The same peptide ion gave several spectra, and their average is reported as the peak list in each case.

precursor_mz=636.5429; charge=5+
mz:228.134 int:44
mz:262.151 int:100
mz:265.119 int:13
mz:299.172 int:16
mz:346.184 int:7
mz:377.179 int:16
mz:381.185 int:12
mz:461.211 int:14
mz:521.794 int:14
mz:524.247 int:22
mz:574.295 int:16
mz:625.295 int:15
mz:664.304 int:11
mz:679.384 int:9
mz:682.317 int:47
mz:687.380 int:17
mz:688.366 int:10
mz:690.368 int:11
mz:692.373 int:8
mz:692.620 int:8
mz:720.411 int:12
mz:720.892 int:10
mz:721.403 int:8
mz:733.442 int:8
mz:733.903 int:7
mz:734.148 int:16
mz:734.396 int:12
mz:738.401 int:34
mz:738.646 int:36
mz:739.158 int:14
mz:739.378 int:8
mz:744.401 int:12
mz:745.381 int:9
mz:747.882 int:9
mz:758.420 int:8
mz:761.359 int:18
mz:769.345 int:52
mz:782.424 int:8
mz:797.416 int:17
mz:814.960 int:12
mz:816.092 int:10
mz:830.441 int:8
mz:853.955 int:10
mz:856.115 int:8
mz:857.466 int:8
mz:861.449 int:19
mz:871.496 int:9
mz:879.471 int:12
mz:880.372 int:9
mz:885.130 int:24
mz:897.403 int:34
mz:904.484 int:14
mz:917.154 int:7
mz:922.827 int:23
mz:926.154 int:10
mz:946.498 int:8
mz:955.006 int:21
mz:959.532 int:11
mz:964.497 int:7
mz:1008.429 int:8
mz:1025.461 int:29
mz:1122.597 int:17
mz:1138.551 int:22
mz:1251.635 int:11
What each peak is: 262.151 y(2)+; 377.179 y(3)+; 524.247 y(4)+; 625.295 y(5)+; 664.304 y(6)-H2O+; 682.317 y(6)+; 690.368 y(12)++; 744.401 y(20)+++; 747.882 y(13)++; 769.345 y(7)+; 797.416 y(14)++; 853.955 y(15)++; 861.449 y(23)+++; 880.372 y(8)-NH3+; 885.130 y(24)+++; 897.403 y(8)+; 904.484 y(16)++; 922.827 y(25)+++; 946.498 y(17)-NH3++; 955.006 y(17)++; 1025.461 y(9)+; 1138.551 y(10)+; 1251.635 y(11)+
Peptide call: N(+0.98)IAIIAHVDHGKTTLVDKLLQQSGTFDSR
Est. probability: 0.99
Monoisotopic mass: 3177.6782 Da
From protein: Large ribosomal subunit assembly factor BipA (bipA, P0DTT0)
Protein positions: 7-35
Organism: Escherichia coli

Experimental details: Species: Escherichia coli. Fragmentation: HCD.